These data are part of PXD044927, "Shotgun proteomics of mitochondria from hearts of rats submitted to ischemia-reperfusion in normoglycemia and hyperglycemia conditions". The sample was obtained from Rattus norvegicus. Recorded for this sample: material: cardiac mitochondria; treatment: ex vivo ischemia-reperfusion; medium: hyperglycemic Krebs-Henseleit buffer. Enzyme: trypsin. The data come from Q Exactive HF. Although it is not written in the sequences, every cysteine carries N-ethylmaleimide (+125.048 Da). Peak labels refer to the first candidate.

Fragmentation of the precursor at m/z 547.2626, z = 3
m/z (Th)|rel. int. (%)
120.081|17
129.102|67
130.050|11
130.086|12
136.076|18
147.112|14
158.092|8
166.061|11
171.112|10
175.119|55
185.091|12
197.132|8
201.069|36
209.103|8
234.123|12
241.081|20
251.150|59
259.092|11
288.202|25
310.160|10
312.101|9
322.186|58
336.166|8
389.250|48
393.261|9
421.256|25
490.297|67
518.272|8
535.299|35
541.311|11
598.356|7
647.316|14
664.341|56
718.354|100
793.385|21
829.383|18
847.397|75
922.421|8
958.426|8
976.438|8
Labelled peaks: 175.12: y1 +R, 288.20: y2 +L, 389.25: y3 +T, 490.30: y4 +T, 718.35: y5 +C, 847.40: y6 +E, 976.44: y7 +E, 251.15: b2 +LH, 322.19: b3 +A, 421.26: b4 +V, 535.30: b5 +N, 664.34: b6 +E, 793.39: b7 +E, 922.42: b8 +E, 158.09: y1-NH3, 829.38: y6-H2O, 958.43: y7-H2O, 518.27: b5-NH3, 647.32: b6-NH3, 393.26: a4, 171.11: internal-AV, 209.10: internal-HA, 241.08: internal-EE-H2O, 259.09: internal-EE
First choice: LHAVNEEECTTLR [0.99]
PTMs: only the fixed ones
Mass error: -0.7 ppm
Matched intensity: 74%
Backbone bonds with an ion: 11 of 12
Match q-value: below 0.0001
Precursor neutral mass: 1638.766 Da
Residues the ladder does not order: L1-H2